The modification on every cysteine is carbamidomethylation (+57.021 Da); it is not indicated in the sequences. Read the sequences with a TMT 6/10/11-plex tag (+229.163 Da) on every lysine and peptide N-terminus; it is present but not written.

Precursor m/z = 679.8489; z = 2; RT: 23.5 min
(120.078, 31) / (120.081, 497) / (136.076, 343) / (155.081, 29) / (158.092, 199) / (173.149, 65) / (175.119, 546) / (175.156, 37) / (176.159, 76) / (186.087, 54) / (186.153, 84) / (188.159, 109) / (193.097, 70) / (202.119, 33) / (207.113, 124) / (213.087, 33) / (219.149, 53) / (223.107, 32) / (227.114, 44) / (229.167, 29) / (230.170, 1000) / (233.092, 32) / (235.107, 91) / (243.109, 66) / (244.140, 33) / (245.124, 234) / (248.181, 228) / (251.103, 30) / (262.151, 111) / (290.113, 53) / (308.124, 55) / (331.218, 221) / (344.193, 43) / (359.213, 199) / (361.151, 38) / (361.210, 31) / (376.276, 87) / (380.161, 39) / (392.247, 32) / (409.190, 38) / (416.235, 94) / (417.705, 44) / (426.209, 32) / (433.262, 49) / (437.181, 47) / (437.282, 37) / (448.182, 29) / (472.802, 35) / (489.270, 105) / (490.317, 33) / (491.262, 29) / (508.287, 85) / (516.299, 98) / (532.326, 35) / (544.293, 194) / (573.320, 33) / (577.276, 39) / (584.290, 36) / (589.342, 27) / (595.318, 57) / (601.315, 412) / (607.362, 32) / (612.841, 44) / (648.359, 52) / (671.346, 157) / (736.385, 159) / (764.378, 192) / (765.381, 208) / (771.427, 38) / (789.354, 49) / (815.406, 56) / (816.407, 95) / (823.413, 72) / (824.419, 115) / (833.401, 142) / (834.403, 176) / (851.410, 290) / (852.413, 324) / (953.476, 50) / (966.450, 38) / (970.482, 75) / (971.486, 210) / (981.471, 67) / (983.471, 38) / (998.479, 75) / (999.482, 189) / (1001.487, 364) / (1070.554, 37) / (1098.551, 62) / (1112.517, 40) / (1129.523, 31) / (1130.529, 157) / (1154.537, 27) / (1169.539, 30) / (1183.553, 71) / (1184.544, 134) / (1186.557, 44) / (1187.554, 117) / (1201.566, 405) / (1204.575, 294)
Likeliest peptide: EGQGYSFVSR
Chance of being right: 99%
Other contenders: none close
Theoretical neutral mass: 1357.6829 Da | Mass error: +0.2 ppm | Matched intensity: 50% | Bonds covered: 9 of 9 | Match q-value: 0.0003 | Source protein: MAGUK p55 subfamily member 2 (Mpp2, D3ZAA9) | Measured neutral mass: 1357.683 Da | Stretches of unproven order: none
Fragment matches: tag ion = 230.170 | y1 = 175.119 | imm(F) = 120.081 | b4 = 601.315 | imm(Y) = 136.076 | b6 = 851.410 | y2-NH3 = 245.124 | a1 = 331.218 | y1-NH3 = 158.092 | b1 = 359.213 | b3 = 544.293 | b5 = 764.378 | a5 = 736.385 | b6-H2O = 833.401 | y2 = 262.151 | a3 = 516.299 | b2 = 416.235 | y4 = 508.287 | a7 = 970.482 | b7 = 998.479 | a6 = 823.413 | internal GQG = 243.109 | y5 = 595.318 | y7 = 815.406 | internal GYS = 308.124 | internal GYS-H2O = 290.113 | y3-NH3 = 344.193 | b4-NH3 = 584.290 | a4 = 573.320 | y2-H2O = 244.140 | y4-NH3 = 491.262

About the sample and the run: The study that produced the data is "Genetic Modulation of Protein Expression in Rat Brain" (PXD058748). Source species: Rattus norvegicus. Recorded for this sample: material: whole brain. The enzyme used for digestion was trypsin. Data were collected with HCD fragmentation on Orbitrap Fusion.